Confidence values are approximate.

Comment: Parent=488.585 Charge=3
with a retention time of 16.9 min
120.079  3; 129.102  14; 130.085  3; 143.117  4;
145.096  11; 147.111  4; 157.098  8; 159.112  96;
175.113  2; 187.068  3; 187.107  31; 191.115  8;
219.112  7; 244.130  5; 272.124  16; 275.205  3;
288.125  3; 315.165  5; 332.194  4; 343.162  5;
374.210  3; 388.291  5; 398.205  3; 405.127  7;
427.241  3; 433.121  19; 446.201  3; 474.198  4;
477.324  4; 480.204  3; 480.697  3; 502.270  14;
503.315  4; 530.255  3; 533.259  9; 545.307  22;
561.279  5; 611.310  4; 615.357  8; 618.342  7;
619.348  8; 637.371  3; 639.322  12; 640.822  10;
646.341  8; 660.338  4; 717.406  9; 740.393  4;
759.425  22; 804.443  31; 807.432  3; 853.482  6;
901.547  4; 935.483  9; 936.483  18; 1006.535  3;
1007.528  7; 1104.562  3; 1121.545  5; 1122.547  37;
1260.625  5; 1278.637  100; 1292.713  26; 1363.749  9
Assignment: SVGVDAMSVDDLKK
Estimated probability: 0.99
Modifications: none; Elemental formula: C61H106N16O23S; Calculated mass: 1462.7337 Da; Share of listed intensity explained: 38%; Bonds covered: 12 of 13; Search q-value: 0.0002; Observed mass: 1462.733 Da; Stretches of unproven order: S1-V2
Peak annotations: y1-H2O at 129.102; y1-NH3 at 130.085; y1 at 147.111; a2 at 159.112; b2 at 187.107; b3 at 244.130; internal-GVD at 272.124; y2 at 275.205; internal-GVDA at 343.162; y3 at 388.291; y4 at 503.315; y10++ at 561.279; y5 at 618.342; y12++ at 639.322; y6 at 717.406; y7 at 804.443; y8 at 935.483; y9 at 1006.535; y10 at 1121.545; y12-NH3 at 1260.625

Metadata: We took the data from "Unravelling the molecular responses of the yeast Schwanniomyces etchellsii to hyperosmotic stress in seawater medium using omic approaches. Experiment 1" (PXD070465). Experimental condition: organism: Schwanniomyces etchellsii; strain: CECT 11406; material: yeast cells. The protease used was trypsin. Source instrument: TripleTOF 6600+.